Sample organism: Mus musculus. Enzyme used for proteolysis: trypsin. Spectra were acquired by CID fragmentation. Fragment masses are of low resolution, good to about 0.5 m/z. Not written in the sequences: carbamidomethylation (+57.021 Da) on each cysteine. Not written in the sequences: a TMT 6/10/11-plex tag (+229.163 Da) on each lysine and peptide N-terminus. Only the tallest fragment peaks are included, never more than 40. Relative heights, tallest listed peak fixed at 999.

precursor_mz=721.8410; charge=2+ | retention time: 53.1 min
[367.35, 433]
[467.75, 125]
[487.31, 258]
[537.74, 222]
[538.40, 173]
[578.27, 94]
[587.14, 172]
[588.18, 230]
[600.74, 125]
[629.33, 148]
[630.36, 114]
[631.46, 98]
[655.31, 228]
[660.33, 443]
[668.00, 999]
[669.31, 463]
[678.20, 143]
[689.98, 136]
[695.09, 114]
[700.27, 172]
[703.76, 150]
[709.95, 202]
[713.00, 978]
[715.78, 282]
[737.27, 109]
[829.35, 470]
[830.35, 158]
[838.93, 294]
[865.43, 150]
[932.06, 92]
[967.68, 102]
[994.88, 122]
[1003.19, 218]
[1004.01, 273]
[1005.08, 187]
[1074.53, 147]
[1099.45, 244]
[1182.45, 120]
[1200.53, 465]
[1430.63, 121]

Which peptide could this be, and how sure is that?
1) DYTGAQSFTHS, near certain, 99%

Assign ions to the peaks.
578.27 y5; 737.27 b5; 865.43 b6; 1099.45 b8; 1200.53 b9; 669.31 b10++; 1182.45 b9-H2O; 713.00 parent-H2O++

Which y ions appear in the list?
y5.

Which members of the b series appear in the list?
b5, b6, b8, b9 and b10.

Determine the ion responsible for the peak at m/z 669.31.
The peak at m/z 669.31 comes from b10++, that is, the first 10 residues (DYTGAQSFTH), charge 2+.